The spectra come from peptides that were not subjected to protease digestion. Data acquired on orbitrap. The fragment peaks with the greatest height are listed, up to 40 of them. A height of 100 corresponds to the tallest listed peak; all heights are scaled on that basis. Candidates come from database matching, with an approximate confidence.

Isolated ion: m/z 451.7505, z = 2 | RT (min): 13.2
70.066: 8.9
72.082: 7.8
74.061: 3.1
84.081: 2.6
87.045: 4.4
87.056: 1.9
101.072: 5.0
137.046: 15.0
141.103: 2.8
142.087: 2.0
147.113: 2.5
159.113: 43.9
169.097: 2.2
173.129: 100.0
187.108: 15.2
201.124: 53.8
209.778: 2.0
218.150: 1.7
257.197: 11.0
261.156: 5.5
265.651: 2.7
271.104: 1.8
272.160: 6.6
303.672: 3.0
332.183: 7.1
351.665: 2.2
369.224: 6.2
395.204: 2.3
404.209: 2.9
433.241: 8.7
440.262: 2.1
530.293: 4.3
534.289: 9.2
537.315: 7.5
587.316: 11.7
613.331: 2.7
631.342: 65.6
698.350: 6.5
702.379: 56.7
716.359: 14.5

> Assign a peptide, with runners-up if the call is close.
TVAPTTANK (prob. 0.99)

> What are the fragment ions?
70.066 [immonium P]; 72.082 [immonium V]; 74.061 [a1]; 84.081 [immonium K-NH3]; 87.056 [immonium N]; 141.103 [internal-AP-CO]; 147.113 [y1]; 169.097 [internal-AP]; 173.129 [a2]; 201.124 [b2]; 261.156 [y2]; 272.160 [b3]; 433.241 [y4]; 534.289 [y5]; 613.331 [y6-H2O]; 631.342 [y6]; 702.379 [y7]